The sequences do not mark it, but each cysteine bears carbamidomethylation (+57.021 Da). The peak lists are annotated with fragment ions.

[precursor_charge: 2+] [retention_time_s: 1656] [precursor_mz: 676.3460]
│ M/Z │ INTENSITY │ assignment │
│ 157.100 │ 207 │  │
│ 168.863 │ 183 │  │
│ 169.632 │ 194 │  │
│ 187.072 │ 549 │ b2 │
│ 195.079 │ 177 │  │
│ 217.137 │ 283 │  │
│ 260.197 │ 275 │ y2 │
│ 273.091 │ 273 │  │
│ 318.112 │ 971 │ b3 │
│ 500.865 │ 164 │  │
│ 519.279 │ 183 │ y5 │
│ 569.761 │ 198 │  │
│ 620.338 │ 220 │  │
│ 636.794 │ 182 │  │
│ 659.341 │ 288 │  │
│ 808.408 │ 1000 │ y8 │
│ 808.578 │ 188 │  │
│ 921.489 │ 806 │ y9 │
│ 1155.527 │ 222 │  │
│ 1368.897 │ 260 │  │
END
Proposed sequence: DAMILSTTGSDIK
Probability correct: 99%
PTMs: none
Formula: C56H98N14O22S
Matched intensity: 55%
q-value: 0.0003
Neutral mass: 1350.677 Da
Order taken from the database: D1-A2, S6-T8, G9-D11, I12-K13

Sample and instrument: The sample: organism: Plasmodium falciparum; strain: NF54; extract: streptavidin pull-down of biotinylated proteins; method: nanoLC-MS/MS Orbitrap Exploris 480 DDA positive mode. Enzyme: trypsin. Peptides were fragmented with HCD.